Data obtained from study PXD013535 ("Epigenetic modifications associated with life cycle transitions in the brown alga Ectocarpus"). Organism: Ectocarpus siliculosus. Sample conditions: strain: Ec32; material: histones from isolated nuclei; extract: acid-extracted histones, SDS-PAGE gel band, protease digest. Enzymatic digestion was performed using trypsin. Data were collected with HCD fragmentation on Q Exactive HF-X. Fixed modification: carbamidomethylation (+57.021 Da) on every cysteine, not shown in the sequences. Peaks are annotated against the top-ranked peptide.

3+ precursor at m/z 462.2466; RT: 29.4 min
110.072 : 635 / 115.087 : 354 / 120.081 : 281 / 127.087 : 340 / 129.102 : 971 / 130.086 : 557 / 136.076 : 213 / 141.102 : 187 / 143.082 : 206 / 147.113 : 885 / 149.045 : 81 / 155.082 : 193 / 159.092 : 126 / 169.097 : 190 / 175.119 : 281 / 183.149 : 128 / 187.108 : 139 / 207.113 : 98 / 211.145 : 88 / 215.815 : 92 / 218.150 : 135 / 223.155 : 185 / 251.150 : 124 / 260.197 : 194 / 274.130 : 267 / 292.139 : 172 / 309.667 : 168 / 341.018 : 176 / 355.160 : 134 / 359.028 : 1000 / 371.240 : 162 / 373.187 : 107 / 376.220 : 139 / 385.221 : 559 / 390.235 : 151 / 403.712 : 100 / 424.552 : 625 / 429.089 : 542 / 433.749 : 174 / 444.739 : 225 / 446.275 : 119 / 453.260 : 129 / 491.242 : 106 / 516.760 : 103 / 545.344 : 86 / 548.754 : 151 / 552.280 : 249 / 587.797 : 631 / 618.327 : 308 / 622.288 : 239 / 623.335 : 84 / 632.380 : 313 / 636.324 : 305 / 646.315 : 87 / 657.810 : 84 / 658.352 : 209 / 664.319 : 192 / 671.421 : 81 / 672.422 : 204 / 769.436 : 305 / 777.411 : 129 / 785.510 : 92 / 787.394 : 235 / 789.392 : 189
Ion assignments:
y1-H2O 129.102
y1 147.113
y12^2 587.797
y13^3 424.552
y1-NH3 130.086
y6 618.327
y13^2 636.324
y11^2 552.280
y8 789.392
y6^2 309.667
y4 390.235
y4-NH3^2 187.108
y2 218.150
int. PAAD 355.160
a2 183.149
y10^2 516.760
b2 211.145
Likeliest peptide: LPAADKGNPMATAK, 99%
Modifications: none
Formula: C59H101N17O19S
Calculated monoisotopic mass: 1383.7180 Da
Mass error: -0.0 ppm
Cleavages seen: 9 of 13
Looks chimeric with: GPHSVWLK (2+), giving b2 155.082, y2 260.197, b3 292.139, y3 446.275, y4 545.344, y5 632.380, b6 664.319, y6 769.436